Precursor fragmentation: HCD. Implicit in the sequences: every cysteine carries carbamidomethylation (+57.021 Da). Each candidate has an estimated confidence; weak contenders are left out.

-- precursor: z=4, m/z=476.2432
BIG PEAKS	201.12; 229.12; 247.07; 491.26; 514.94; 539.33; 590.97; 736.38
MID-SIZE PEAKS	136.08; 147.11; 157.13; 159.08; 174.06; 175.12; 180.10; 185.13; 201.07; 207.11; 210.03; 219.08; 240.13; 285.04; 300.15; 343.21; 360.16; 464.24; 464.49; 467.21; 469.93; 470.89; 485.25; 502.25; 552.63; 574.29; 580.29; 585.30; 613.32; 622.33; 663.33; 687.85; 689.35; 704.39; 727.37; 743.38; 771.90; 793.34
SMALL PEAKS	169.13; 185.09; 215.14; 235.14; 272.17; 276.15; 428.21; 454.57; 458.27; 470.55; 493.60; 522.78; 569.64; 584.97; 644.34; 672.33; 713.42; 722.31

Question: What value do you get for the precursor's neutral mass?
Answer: Neutral mass: 1900.944 Da; formula: (m/z − 1.00728) × 4.

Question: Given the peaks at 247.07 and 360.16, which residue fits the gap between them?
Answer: The gap is 113.09, which matches leucine or isoleucine (L/I), residue mass 113.08.

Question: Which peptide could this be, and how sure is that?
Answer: MDLAPSKDM(+15.99)GPPKENKK
How sure: 99%

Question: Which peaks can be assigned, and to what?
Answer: 147.11 is y1 | 157.13 is int LA-CO | 185.09 is int PS | 185.13 is int LA | 201.12 is int DL-CO | 219.08 is a2 | 229.12 is int DL | 247.07 is b2 | 300.15 is int DLA | 360.16 is b3 | 428.21 is int PSKD | 491.26 is y13+++ | 514.94 is y14+++ | 522.78 is y9++ | 552.63 is y15+++ | 580.29 is y10++ | 590.97 is y16+++ | 644.34 is y11++ | 687.85 is y12++ | 704.39 is y13-CH4SO++ | 727.37 is y13-H2O++ | 736.38 is y13++ | 771.90 is y14++

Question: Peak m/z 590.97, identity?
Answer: Assignment for m/z 590.97: y16+++, i.e. the last 16 residues (DLAPSKDMGPPKENKK), charge 3+.

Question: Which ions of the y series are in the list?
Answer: y1, y9, y10, y11, y12, y13, y14, y15 and y16.

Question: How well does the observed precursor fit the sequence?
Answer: The expected m/z is 476.2419, making the error +2.6 ppm.

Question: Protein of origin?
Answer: Microtubule-associated protein 4 (MAP4, P27816), residues 362 to 378.